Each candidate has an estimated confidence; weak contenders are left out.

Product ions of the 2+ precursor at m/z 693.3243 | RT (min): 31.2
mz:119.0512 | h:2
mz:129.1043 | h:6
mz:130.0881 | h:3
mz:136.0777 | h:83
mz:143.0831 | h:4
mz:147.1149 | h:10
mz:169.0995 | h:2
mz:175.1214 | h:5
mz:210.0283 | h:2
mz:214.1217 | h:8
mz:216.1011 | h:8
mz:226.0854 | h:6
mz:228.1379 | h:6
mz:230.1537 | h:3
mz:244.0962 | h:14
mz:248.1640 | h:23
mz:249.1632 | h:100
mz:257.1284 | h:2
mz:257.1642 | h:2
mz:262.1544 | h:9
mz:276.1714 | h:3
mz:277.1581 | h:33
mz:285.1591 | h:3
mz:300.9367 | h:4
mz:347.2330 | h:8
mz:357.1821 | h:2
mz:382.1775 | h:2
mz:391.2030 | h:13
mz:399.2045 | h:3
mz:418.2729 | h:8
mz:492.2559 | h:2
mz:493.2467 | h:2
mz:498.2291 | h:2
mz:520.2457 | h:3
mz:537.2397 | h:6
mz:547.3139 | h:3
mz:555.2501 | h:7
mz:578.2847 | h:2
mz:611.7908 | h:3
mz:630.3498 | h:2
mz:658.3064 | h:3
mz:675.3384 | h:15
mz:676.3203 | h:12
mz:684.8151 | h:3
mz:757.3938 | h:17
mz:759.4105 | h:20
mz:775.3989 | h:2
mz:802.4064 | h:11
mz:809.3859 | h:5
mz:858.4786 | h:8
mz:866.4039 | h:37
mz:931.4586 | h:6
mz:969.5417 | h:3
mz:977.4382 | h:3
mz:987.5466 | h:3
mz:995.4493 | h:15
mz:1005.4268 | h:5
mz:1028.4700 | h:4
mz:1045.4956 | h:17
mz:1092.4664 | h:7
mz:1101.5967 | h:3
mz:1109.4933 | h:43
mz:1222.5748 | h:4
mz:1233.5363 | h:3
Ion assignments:
mz,ion
249.1632,a2
136.0777,imm. Y
1109.4933,y10
866.4039,y8
277.1581,b2
248.1640,y2
1045.4956,y10-CH4SO
995.4493,y9
244.0962,internal NE
391.2030,b3
802.4064,y8-CH4SO
147.1149,y1
418.2729,y4
347.2330,y3
216.1011,internal NE-CO
1092.4664,y10-NH3
555.2501,y10^2
226.0854,internal NE-H2O
228.1379,internal LN
129.1043,y1-H2O
809.3859,y7
1222.5748,y11
230.1537,y2-H2O
547.3139,y5
130.0881,y1-NH3
977.4382,y9-H2O
684.8151,prec-NH3^2
520.2457,b4
611.7908,y11^2
498.2291,y9^2
357.1821,internal LNE
630.3498,y6-CH4SO
492.2559,a4
Sequence: YLNEGDM[Oxidation]EAVTK
Estimated probability: 0.99
Elemental formula: C58H92N14O23S
Theoretical neutral mass: 1384.6180 Da
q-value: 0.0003
Neutral mass: 1384.634 Da
Stretches of unproven order: D6-M7

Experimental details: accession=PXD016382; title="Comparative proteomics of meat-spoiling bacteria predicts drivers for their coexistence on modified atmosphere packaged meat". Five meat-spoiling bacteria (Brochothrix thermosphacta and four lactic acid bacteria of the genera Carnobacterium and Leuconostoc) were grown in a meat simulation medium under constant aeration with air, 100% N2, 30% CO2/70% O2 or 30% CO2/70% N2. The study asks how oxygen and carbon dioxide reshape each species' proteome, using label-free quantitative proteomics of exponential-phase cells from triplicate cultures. Sample details: material: bacterial cells; medium: meat simulation medium; time: exponential growth phase. Proteins were subjected to digestion with trypsin. Fragmentation by HCD; spectra measured on Q Exactive HF-X.